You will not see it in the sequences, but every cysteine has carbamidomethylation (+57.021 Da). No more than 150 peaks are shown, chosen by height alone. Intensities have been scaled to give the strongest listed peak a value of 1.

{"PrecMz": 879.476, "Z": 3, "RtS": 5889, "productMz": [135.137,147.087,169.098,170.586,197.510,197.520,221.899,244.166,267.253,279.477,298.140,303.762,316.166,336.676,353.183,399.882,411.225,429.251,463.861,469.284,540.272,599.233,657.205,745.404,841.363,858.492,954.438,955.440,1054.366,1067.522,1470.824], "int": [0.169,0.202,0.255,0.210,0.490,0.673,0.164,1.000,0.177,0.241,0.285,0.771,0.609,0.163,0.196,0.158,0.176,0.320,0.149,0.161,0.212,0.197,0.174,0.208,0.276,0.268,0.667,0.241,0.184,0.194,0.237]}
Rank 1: N[+0.9840]ADPAELELIVPSPAFILTAESLPK
Conf.: 80%
Competing matches: -
Neutral mass: 2635.406 Da
Identified fragments:
m/z 244.166: y2
m/z 745.404: y7
m/z 858.492: y8
m/z 1470.824: y14
m/z 599.233: b6
m/z 841.363: b8
m/z 954.438: b9
m/z 1067.522: b10
m/z 298.140: int PAE
m/z 316.166: int PAF
m/z 353.183: int PSPA
m/z 411.225: int PAEL
m/z 429.251: int PAFI
m/z 955.440: b9 13C

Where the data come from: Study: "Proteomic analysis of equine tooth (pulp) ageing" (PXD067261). organism=Equus caballus. Sample details: material: dental pulp of cheek tooth; extract: guanidine hydrochloride extract. enzyme=trypsin. Source instrument: Q Exactive HF.